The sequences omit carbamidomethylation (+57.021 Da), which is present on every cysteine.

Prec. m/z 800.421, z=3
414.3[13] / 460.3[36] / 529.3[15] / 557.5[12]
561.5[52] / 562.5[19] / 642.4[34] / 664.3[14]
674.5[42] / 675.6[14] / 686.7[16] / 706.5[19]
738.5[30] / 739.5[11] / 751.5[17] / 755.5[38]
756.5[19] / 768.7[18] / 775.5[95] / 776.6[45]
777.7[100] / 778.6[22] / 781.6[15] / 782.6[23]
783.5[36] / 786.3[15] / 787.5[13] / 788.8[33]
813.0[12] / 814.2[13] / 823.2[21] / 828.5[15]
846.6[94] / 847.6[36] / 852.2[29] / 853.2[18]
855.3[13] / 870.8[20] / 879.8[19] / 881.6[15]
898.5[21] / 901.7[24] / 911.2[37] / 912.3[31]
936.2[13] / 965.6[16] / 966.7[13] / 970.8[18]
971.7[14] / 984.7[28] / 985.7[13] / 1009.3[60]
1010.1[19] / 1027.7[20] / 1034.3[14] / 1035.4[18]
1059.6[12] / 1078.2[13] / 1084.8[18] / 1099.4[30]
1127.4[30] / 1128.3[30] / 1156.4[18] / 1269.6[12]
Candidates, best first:
* ANEVDLLE[Methyl]EELGNLATLTDVVK 80%
* ANEVDLLEE[Methyl]ELGNLATLTDVVK 5%
The doubt is over which residue is modified.
Measured neutral mass: 2398.241 Da
Fragment ions under the best match: 414.3: b4 | 460.3: y4 | 529.3: b5 | 561.5: y5 | 562.5: y5 isotope | 642.4: b6 | 674.5: y6 | 675.6: y6 isotope | 751.5: y14++ | 755.5: b7 | 756.5: b7 isotope | 775.5: y7 | 776.6: y7 isotope | 777.7: b14++ | 813.0: b15++ | 823.2: y15++ | 828.5: y8-H2O | 846.6: y8 | 847.6: y8 isotope | 879.8: y16++ | 898.5: b8 | 911.2: b17-H2O++ | 936.2: y17++ | 970.8: b18++ | 1027.7: b9 | 1127.4: b21++ | 1269.6: b11

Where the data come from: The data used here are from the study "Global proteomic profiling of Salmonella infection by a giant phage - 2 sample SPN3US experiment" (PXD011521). The digestion used trypsin. Data acquired on LTQ Orbitrap Velos. Low-resolution MS/MS; allow 0.5 m/z on fragment masses.